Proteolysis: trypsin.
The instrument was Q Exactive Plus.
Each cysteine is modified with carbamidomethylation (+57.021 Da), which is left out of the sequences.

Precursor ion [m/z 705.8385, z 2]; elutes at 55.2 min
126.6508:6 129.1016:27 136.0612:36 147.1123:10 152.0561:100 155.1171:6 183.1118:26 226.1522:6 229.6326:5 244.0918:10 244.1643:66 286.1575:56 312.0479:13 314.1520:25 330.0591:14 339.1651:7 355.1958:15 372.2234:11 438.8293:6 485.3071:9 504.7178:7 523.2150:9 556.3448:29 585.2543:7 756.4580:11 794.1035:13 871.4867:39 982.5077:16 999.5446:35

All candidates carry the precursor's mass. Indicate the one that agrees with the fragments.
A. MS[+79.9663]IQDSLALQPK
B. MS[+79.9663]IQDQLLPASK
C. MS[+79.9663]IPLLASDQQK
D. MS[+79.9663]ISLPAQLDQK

A, which is MS[+79.9663]IQDSLALQPK. For the b and y ions, the match counts are 8 for A, 4 for B, 2 for C and 2 for D.

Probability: 0.99
Labelled peaks:
244.1643,y2
871.4867,y8
999.5446,y9
556.3448,y5
129.1016,y1-H2O
314.1520,b3-H3PO4
355.1958,y3-NH3
756.4580,y7
372.2234,y3
244.0918,internal QD
147.1123,y1
485.3071,y4
226.1522,y2-H2O